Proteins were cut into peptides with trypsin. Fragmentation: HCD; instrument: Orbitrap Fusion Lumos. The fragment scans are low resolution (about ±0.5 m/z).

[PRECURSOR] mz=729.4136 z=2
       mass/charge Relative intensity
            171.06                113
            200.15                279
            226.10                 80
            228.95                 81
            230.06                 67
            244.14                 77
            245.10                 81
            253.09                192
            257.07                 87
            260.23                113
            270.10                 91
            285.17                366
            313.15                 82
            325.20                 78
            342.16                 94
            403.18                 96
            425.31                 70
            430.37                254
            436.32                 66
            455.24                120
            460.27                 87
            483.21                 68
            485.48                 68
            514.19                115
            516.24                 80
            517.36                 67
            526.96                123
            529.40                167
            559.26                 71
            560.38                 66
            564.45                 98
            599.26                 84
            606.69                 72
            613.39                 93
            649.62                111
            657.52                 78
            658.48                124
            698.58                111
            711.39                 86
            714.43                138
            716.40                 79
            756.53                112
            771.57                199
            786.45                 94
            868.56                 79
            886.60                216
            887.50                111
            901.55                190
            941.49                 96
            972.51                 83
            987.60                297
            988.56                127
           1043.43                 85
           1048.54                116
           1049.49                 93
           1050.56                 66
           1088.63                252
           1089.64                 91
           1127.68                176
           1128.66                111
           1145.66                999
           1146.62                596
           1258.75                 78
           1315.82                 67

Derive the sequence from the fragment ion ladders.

Converting the precursor at m/z 729.4136 (2+) to neutral mass gives 1456.813 Da.

y ladder (C-terminus first), start = water + proton (19.018):
y2 260.23: +241.21 = a gap consistent with K/Q + L/I
y4 430.37: +170.14 = a gap consistent with A + V, or G + L/I
y5 529.40: +99.03 = V
y6 658.48: +129.08 = E
y7 771.57: +113.09 = L/I
y8 886.60: +115.03 = D
y9 987.60: +101.00 = T
y10 1088.63: +101.03 = T
y11 1145.66: +57.03 = G
y12 1258.75: +113.09 = L/I
y13 1315.82: +57.07 = G
Last y ion to whole peptide (MH+): 142.00 = tentatively A + A

b series, N-terminal residue first, counted from a proton (1.007):
b(n) 200.15: +199.14 = a gap consistent with A + K/Q
b(n) 313.15: +113.00 = L/I

Together the steps give [142.00]GLGTTDLEV[170.14][241.21], with each open stretch written as its mass. L stands for leucine or isoleucine, which have the same mass.

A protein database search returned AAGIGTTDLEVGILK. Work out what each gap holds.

- AA: calculated 142.074, observed 142.00
- GI: calculated 170.106, observed 170.14
- LK: calculated 241.179, observed 241.21
Peptide mass: 1456.814 Da (calculated).

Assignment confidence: 99%
Peaks accounted for: b3 at 200.15; y2 at 260.23; a4 at 285.17; b4 at 313.15; a5 at 342.16; y4 at 430.37; y9-H2O^2 at 485.48; y5 at 529.40; y6 at 658.48; y7 at 771.57; y8-H2O at 868.56; y8 at 886.60; y8 13C at 887.50; y9 at 987.60; y9 13C at 988.56; y10 at 1088.63; y10 13C at 1089.64; y11-H2O at 1127.68; y11 at 1145.66; y11 13C at 1146.62; y12 at 1258.75; y13 at 1315.82